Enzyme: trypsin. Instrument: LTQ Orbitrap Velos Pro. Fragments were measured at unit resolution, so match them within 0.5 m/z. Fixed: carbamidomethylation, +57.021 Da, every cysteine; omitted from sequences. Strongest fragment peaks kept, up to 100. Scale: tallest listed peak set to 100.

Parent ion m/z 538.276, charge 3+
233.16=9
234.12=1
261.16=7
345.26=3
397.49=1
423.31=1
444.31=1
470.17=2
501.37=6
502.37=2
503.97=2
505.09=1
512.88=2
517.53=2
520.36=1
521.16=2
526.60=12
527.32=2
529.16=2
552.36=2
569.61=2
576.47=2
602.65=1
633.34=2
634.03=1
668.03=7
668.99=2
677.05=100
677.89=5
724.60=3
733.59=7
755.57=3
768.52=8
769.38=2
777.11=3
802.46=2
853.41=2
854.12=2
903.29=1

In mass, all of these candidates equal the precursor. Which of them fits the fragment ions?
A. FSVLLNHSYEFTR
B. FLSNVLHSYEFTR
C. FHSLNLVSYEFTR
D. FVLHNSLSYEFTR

The answer is FLSNVLHSYEFTR, option B.

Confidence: very strong
Peak labels:
a(2)	233.16
b(2)	261.16
y(8)^2	526.60
y(9)^2	576.47
y(11)-18^2	668.03
y(11)^2	677.05
y(12)-18^2	724.60
y(12)^2	733.59